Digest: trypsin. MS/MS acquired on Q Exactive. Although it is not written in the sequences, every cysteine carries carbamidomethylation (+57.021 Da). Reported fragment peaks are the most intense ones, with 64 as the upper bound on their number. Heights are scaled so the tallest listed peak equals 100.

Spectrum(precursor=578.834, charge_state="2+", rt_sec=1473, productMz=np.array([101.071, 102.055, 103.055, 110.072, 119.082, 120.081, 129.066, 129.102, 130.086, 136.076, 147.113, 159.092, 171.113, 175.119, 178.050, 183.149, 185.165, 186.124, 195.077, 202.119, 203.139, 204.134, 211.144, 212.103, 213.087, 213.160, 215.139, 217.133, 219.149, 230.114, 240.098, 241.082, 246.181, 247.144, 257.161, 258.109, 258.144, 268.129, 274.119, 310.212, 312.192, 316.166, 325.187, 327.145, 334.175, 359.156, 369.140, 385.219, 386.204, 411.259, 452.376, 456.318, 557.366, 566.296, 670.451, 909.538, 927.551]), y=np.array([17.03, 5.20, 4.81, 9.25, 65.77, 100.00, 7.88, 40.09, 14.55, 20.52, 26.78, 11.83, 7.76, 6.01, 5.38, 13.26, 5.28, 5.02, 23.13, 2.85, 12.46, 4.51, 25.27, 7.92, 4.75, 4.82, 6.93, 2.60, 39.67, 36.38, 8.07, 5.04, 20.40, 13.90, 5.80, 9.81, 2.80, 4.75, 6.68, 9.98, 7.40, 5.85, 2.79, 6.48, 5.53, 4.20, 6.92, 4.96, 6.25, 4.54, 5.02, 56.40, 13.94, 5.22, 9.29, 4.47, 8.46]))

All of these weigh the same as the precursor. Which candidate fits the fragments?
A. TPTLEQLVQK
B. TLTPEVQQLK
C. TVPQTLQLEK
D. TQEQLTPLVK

Answer: D, TQEQLTPLVK. b and y ion matches: 1 for A, 2 for B, 1 for C and 8 for D.

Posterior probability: 0.99
Ions assigned: imm(Q) 101.071; imm(E) 102.055; y_1-H2O 129.102; y_1-NH3 130.086; y_1 147.113; a_2 202.119; b_2-H2O 212.103; b_2-NH3 213.087; b_2 230.114; y_2 246.181; int. PLV 310.212; int. LTP 312.192; b_3 359.156; int. TPLV 411.259; y_4 456.318; y_5 557.366; y_6 670.451; y_8-H2O 909.538; y_8 927.551